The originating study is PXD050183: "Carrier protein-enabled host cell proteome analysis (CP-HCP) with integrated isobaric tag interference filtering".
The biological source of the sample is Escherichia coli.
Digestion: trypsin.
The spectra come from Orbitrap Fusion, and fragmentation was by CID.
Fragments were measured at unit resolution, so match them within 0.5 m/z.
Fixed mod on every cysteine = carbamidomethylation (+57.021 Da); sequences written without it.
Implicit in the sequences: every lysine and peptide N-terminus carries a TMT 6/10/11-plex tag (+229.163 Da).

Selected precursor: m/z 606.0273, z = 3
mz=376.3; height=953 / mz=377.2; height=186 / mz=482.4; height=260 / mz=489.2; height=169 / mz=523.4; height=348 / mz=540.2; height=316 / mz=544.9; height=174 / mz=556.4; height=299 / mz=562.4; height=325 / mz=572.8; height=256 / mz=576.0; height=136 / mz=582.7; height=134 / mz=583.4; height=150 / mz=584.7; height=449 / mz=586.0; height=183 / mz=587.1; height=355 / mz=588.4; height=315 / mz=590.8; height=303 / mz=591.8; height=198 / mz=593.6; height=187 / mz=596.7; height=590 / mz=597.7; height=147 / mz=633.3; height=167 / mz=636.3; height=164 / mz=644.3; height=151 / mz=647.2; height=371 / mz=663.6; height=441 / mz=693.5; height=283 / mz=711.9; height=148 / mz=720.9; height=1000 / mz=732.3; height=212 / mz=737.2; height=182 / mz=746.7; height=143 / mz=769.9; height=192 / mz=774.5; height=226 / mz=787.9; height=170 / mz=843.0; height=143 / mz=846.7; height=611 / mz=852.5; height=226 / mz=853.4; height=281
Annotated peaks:
m/z 376.3: y1+ +K
m/z 523.4: y2+ +F
m/z 636.3: y3+ +L
m/z 693.5: y4+ +G
m/z 853.4: y5+ +C
m/z 482.4: b7++
m/z 562.4: b8++ +C
m/z 590.8: b9++ +G
m/z 647.2: b10++ +L
m/z 720.9: b11++ +F
m/z 377.2: y1+ M+1
ID: IIHAGLECGLFK (confidence 99%)
Mods: only the fixed ones
Calculated mass: 1815.0483 Da
Error: +6.5 ppm
Explained intensity: 39%
Backbone bonds with an ion: 5 of 11
Source protein: Cytosol non-specific dipeptidase (pepD, P15288)
Residues: 427-438
Cleavage: one end was not made by the enzyme